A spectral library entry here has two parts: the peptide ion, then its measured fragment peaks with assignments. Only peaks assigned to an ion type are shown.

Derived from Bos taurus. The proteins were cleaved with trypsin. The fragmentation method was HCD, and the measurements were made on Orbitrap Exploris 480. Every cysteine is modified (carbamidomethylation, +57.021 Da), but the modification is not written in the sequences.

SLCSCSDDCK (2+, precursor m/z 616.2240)
Mz=129.102 abundance=37 assignment=y1-18 / Mz=130.086 abundance=21 assignment=y1-17 / Mz=133.043 abundance=64 assignment=imm C(cam) / Mz=147.113 abundance=41 assignment=y1 / Mz=173.128 abundance=100 assignment=a2 /
Mz=201.123 abundance=19 assignment=b2 / Mz=307.143 abundance=34 assignment=y2 / Mz=422.170 abundance=12 assignment=y3 / Mz=624.229 abundance=22 assignment=y5 / Mz=784.259 abundance=22 assignment=y6 /
Mz=871.292 abundance=42 assignment=y7 / Mz=1031.322 abundance=42 assignment=y8
Probability correct: 99%